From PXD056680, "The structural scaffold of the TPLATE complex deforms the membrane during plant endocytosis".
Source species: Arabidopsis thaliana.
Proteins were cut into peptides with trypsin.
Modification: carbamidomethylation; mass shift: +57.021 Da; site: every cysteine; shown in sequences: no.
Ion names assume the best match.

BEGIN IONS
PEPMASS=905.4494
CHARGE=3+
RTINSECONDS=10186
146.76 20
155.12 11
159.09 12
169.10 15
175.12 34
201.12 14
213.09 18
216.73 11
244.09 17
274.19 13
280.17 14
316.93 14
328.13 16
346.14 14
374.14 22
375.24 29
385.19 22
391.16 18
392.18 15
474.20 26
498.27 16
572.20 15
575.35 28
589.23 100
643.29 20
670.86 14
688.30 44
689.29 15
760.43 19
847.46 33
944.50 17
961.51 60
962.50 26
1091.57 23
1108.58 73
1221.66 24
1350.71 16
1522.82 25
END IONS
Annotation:
589.23: b5
1108.58: y10
961.51: y9
688.30: b6
175.12: y1
847.46: y8
375.24: y3
575.35: y5
474.20: b4
1221.66: y11
760.43: y7
391.16: FQD internal
244.09: QD internal
1350.71: y12
328.13: b3-H2O
572.20: b5-NH3
392.18: VEY internal
346.14: b3
201.12: SI internal
274.19: y2
Possible identities:
1) (-17.03)-QSFQDVVEYLATELFNSNASITVR, 99%
Modified residues: cyclisation to pyroglutamate on the N-terminus | Error: +1.0 ppm | Stretches of unproven order: Q1-F3, V7-T12, N18-A19, S20-I21